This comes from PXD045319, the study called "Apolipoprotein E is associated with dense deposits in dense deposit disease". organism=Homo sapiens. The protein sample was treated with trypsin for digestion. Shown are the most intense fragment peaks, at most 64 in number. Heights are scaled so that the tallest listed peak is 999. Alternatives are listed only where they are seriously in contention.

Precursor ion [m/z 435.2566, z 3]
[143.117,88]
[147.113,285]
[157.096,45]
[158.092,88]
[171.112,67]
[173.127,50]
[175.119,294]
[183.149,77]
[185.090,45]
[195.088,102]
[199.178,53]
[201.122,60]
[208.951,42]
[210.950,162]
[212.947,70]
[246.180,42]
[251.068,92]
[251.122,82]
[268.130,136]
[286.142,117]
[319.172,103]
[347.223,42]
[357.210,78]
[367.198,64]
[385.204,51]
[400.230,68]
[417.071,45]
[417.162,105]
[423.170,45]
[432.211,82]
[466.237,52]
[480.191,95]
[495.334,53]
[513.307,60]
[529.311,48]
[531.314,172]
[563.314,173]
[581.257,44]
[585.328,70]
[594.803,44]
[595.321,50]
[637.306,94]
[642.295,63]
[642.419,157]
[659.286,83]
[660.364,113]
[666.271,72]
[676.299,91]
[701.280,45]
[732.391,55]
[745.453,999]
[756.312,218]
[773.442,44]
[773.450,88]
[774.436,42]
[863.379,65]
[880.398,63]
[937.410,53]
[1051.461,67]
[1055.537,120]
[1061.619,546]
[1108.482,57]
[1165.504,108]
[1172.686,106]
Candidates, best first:
1. MFRKPIPSTVK [0.99]
Calculated mass: 1302.7482 Da; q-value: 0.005; From protein: Collagen alpha-3(IV) chain (COL4A3, Q01955); Residues: 1641-1651; Organism: Homo sapiens; Order taken from the database: M1-K4, P7-S8
Annotated peaks:
[143.117,88] = ?
[147.113,285] = y_1
[157.096,45] = ?
[158.092,88] = ?
[171.112,67] = ?
[173.127,50] = ?
[175.119,294] = ?
[183.149,77] = ?
[185.090,45] = ?
[195.088,102] = ?
[199.178,53] = ?
[201.122,60] = ?
[208.951,42] = ?
[210.950,162] = ?
[212.947,70] = ?
[246.180,42] = y_2
[251.068,92] = ?
[251.122,82] = a_2
[268.130,136] = ?
[286.142,117] = ?
[319.172,103] = ?
[347.223,42] = y_3
[357.210,78] = ?
[367.198,64] = ?
[385.204,51] = ?
[400.230,68] = ?
[417.071,45] = ?
[417.162,105] = ?
[423.170,45] = ?
[432.211,82] = ?
[466.237,52] = ?
[480.191,95] = ?
[495.334,53] = ?
[513.307,60] = y_5-H2O
[529.311,48] = ?
[531.314,172] = y_5
[563.314,173] = b_4
[581.257,44] = ?
[585.328,70] = ?
[594.803,44] = ?
[595.321,50] = ?
[637.306,94] = ?
[642.295,63] = ?
[642.419,157] = ?
[659.286,83] = ?
[660.364,113] = b_5
[666.271,72] = ?
[676.299,91] = ?
[701.280,45] = ?
[732.391,55] = ?
[745.453,999] = a_6
[756.312,218] = ?
[773.442,44] = ?
[773.450,88] = b_6
[774.436,42] = ?
[863.379,65] = ?
[880.398,63] = ?
[937.410,53] = ?
[1051.461,67] = ?
[1055.537,120] = ?
[1061.619,546] = ?
[1108.482,57] = ?
[1165.504,108] = ?
[1172.686,106] = ?